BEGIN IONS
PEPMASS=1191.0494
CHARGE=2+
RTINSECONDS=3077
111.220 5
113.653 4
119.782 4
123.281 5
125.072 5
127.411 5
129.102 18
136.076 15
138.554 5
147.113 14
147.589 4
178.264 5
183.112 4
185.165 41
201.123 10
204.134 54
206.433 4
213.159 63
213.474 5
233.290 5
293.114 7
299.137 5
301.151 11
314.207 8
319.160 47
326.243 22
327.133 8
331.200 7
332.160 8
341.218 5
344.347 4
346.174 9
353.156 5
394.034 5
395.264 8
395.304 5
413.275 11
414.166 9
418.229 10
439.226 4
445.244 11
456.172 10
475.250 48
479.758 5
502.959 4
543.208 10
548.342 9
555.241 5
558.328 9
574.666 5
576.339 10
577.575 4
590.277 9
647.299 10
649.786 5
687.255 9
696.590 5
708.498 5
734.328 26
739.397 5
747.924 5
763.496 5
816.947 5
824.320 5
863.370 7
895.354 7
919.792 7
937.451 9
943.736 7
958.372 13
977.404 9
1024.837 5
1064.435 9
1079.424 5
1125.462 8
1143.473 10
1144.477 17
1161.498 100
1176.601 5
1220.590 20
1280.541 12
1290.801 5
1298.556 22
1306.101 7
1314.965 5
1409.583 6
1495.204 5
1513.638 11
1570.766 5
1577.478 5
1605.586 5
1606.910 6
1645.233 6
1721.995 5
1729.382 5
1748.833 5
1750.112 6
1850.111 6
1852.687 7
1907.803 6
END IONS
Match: VLLSYYESQHPSNESGDGVDGK (confidence 99%)
Modifications: none
Chemical formula: C102H153N27O39
Protein match: Interleukin-33 (IL33, O95760)
Residues: 159-180
Organism: Homo sapiens
Observed mass: 2380.084 Da
Matched peaks: 147.11 -> y1; 204.13 -> y2; 319.16 -> y3; 418.23 -> y4; 475.25 -> y5; 590.28 -> y6; 647.30 -> y7; 734.33 -> y8; 863.37 -> y9; 977.40 -> y10; 1064.44 -> y11; 1161.50 -> y12; 1298.56 -> y13; 649.79 -> y13^2+; 1513.64 -> y15; 213.16 -> b2; 326.24 -> b3; 413.28 -> b4; 576.34 -> b5; 739.40 -> b6; 1220.59 -> b10; 129.10 -> y1-H2O; 301.15 -> y3-H2O; 1144.48 -> y12-NH3; 1280.54 -> y13-H2O; 1409.58 -> y14-NH3; 395.26 -> b4-H2O; 558.33 -> b5-H2O; 185.17 -> a2; 548.34 -> a5; 183.11 -> int LS-H2O; 201.12 -> int LS; 293.11 -> int YE; 299.14 -> int YY-CO; 314.21 -> int LLS; 327.13 -> int YY; 353.16 -> int SQH; 414.17 -> int SYY; 456.17 -> int YYE; 543.21 -> int SYYE; 136.08 -> Y immonium

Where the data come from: Taxon: Homo sapiens. The sample: clinical group: histologically normal; time: adult; material: gallbladder; extract: basic reversed-phase peptide fractionation; method: basic reversed-phase fractionation, LTQ Orbitrap Elite; fraction: 14. The peptides come from proteins digested with trypsin. The fragments were produced by HCD.